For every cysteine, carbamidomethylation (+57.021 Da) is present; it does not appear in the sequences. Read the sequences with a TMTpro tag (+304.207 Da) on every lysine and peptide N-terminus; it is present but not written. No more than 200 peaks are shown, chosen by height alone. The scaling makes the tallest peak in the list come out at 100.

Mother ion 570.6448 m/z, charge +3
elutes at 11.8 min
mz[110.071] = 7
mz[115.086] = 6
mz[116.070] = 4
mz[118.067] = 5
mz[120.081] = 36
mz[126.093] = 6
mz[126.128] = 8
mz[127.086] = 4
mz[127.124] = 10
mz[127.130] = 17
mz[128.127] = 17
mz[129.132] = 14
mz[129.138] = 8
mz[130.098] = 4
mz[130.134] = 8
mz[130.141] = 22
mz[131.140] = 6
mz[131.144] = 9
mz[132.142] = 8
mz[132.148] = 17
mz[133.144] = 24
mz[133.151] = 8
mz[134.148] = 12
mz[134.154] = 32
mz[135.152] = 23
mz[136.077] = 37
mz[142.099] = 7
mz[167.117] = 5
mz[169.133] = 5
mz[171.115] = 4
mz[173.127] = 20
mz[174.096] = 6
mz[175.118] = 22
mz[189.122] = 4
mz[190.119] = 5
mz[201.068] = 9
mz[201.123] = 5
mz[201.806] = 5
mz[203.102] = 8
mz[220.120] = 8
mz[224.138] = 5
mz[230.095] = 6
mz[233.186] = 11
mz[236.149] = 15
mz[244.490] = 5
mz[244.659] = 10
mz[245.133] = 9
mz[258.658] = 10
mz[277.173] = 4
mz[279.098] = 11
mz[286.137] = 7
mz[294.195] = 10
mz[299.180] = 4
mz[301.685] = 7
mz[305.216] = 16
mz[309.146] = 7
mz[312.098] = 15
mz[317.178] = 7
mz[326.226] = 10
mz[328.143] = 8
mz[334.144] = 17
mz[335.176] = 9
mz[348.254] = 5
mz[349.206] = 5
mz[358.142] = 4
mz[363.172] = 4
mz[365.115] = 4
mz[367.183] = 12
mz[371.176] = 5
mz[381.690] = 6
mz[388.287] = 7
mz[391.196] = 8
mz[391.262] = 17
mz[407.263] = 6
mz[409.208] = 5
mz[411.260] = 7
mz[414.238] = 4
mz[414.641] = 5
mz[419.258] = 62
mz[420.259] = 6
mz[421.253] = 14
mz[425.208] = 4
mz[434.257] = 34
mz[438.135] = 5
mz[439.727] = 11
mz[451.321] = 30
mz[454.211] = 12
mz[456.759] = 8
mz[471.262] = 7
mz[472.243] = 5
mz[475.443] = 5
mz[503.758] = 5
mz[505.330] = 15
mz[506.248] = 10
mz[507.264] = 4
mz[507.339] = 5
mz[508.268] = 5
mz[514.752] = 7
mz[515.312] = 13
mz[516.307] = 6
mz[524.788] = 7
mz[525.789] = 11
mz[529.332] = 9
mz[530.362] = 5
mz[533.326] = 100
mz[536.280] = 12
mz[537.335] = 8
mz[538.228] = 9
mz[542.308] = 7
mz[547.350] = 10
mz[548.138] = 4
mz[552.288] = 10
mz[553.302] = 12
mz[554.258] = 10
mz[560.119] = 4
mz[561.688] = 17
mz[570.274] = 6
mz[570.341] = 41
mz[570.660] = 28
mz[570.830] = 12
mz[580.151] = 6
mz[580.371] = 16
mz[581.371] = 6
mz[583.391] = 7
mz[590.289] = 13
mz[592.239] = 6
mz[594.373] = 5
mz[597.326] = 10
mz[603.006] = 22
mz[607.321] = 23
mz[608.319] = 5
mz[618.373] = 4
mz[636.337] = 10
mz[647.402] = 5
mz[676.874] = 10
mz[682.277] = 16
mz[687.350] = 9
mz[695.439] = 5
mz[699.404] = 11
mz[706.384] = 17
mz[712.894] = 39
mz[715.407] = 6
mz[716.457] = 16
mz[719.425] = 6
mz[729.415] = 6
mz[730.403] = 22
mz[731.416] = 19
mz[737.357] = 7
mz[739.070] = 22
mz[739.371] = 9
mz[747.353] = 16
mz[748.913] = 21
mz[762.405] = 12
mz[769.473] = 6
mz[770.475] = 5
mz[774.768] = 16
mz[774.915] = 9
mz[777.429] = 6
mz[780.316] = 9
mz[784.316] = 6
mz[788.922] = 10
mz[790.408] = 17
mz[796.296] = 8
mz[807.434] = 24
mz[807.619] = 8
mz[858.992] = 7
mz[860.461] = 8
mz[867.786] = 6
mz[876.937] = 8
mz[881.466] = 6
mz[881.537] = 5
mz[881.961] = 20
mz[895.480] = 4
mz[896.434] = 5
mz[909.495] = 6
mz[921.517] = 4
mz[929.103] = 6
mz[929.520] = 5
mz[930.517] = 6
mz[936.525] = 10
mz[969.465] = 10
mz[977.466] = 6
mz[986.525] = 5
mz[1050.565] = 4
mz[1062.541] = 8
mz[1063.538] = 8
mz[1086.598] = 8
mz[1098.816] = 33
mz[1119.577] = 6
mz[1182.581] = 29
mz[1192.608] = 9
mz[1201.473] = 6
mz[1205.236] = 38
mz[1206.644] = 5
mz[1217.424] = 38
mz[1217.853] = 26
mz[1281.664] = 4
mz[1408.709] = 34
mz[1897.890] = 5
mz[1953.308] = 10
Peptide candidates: {"EVPCLTVADFVR": "99%"}
Formula: C70[13C]7H125N17[15N]2O22S | Explained intensity: 28% | Source protein: Inactive tyrosine-protein kinase PEAK1 (PEAK1, Q9H792) | Order not fixed by the main ion series: P3-C4, F10-V11
Identified fragments: b2 (533.326), immonium F (120.081), b1 (434.257), reporter ion (134.154), y7 (807.434), reporter ion (133.144), reporter ion (135.152), y5 (607.321), reporter ion (130.141), y1 (175.118), b4 (790.408), reporter ion (127.130), y6 (706.384), reporter ion (132.148), reporter ion (128.127), cleaved tag (305.216), a2 (505.330), reporter ion (129.132), y3 (421.253), y5-NH3 (590.289), b2-H2O (515.312), y4 (536.280), reporter ion (134.148), reporter ion (127.124), reporter ion (131.144), reporter ion (132.142), y9-NH3 (1063.538), reporter ion (130.134), reporter ion (129.138), reporter ion (133.151), reporter ion (126.128), y9-H2O (1062.541), internal VAD (286.137), reporter ion (131.140), y5 M+1 (608.319), internal PCL (371.176), b6-H2O (986.525)

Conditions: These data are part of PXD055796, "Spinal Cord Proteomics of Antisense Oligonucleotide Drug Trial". organism=Homo sapiens. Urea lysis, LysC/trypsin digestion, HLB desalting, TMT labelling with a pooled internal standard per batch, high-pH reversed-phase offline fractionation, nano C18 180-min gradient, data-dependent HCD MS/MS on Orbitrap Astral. The sample: run type: fraction series; material: spinal cord tissue; extract: high-pH reversed-phase peptide fraction; fraction: 87. Enzyme used for proteolysis: trypsin. Mass spectrometer: Orbitrap Astral. Fragmentation method: HCD.